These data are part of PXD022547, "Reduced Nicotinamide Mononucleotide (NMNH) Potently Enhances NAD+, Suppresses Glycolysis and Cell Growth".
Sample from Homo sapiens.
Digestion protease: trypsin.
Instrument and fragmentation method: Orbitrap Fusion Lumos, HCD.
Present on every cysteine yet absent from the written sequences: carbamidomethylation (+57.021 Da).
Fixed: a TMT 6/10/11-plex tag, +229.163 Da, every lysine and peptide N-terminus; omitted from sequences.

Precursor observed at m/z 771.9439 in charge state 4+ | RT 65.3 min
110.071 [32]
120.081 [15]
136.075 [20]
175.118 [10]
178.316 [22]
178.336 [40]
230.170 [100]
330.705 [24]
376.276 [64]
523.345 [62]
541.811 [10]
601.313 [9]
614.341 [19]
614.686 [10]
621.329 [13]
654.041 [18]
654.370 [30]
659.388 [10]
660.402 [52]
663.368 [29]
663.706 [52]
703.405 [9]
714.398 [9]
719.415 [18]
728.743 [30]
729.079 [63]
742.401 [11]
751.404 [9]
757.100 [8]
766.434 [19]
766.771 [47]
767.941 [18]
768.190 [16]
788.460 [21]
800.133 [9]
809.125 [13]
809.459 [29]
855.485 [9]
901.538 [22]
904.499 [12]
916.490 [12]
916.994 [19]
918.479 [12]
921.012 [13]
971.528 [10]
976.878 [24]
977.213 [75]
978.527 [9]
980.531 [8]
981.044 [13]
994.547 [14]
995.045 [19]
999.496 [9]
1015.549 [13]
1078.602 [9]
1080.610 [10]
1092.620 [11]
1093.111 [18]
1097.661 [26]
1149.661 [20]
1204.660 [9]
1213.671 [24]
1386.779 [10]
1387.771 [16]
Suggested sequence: MYKAECLEKFPVIQHFK (0.99)
Mods: only the fixed ones
Matched intensity: 58%
Backbone bonds with an ion: 8 of 16
Organism: Homo sapiens
Measured neutral mass: 3083.746 Da
Residues the ladder does not order: M1-C6, L7-K9, P11-V12
Annotation: 376.276 y1, 523.345 y2, 660.402 y3, 330.705 y3²⁺, 788.460 y4, 901.538 y5, 1097.661 y7, 621.329 b6²⁺, 921.012 b9²⁺, 614.341 b9³⁺, 994.547 b10²⁺, 663.368 b10³⁺, 1092.620 b12²⁺, 728.743 b12³⁺, 766.434 b13³⁺, 809.125 b14³⁺, 1204.660 b14-NH3²⁺, 110.071 immonium H, 120.081 immonium F, 136.075 immonium Y, 230.170 cleaved tag, 663.706 b10³⁺ isotope, 729.079 b12³⁺ isotope, 766.771 b13³⁺ isotope, 809.459 b14³⁺ isotope, 995.045 b10²⁺ isotope